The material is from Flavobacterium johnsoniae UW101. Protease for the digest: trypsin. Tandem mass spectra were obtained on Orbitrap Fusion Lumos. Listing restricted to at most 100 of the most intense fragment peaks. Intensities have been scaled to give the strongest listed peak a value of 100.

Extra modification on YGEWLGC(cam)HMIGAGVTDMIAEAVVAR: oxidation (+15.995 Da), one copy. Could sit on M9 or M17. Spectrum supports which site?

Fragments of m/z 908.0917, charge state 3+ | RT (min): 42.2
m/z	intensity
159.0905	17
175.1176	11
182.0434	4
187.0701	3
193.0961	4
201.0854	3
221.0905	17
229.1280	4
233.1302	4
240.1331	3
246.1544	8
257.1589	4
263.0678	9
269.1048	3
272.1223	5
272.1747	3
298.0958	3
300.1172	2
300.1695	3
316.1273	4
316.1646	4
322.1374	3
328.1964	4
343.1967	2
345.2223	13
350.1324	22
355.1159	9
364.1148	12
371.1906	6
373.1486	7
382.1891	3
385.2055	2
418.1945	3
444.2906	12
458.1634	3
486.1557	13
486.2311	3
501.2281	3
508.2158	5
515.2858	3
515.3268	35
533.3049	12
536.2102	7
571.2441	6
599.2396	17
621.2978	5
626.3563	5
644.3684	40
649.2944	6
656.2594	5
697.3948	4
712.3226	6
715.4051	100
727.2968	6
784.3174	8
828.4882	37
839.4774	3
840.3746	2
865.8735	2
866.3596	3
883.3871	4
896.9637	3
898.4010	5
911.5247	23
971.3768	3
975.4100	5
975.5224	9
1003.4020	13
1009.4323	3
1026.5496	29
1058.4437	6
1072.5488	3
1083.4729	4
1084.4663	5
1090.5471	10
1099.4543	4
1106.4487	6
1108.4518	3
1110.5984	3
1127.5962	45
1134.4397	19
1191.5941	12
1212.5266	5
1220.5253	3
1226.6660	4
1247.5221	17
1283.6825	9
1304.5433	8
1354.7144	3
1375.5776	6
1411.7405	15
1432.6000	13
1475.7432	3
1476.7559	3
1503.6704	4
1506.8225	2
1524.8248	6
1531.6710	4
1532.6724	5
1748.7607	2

Take b9 at 1134.4397, b10 at 1247.5221 and b13 at 1432.6000: this evidence fits M17 and not M9. The modification is placed on M17, which gives YGEWLGC(cam)HMIGAGVTDM(ox)IAEAVVAR.

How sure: almost certain
Peaks accounted for: 159.0905 immonium W; 175.1176 y1; 187.0701 int. GE; 193.0961 a2; 201.0854 int. AE; 221.0905 b2; 229.1280 y2-NH3; 246.1544 y2; 263.0678 int. DM(ox); 269.1048 int. HM; 272.1223 int. AEA; 272.1747 int. WL-CO; 298.0958 int. C(cam)H; 300.1695 int. WL; 316.1273 int. EW; 322.1374 a3; 328.1964 y3-NH3; 345.2223 y3; 350.1324 b3; 355.1159 int. GC(cam)H; 364.1148 int. TDM(ox); 371.1906 int. AEAV; 373.1486 int. GEW; 382.1891 int. HMI; 385.2055 int. IAEA; 444.2906 y4; 486.1557 int. GC(cam)HM; 486.2311 int. GEWL; 508.2158 a4; 515.3268 y5; 536.2102 b4; 621.2978 a5; 626.3563 y6-H2O; 644.3684 y6; 649.2944 b5; 697.3948 y7-H2O; 715.4051 y7; 828.4882 y8; 911.5247 y9-CH4SO; 975.4100 a8; 975.5224 y9; 1003.4020 b8; 1026.5496 y10-CH4SO; 1090.5471 y10; 1106.4487 a9; 1127.5962 y11-CH4SO; 1134.4397 b9; 1191.5941 y11; 1226.6660 y12-CH4SO; 1247.5221 b10; 1283.6825 y13-CH4SO; 1304.5433 b11; 1354.7144 y14-CH4SO; 1375.5776 b12; 1411.7405 y15-CH4SO; 1432.6000 b13; 1475.7432 y15; 1476.7559 y15 isotope; 1503.6704 a14; 1524.8248 y16-CH4SO; 1531.6710 b14; 1532.6724 b14 isotope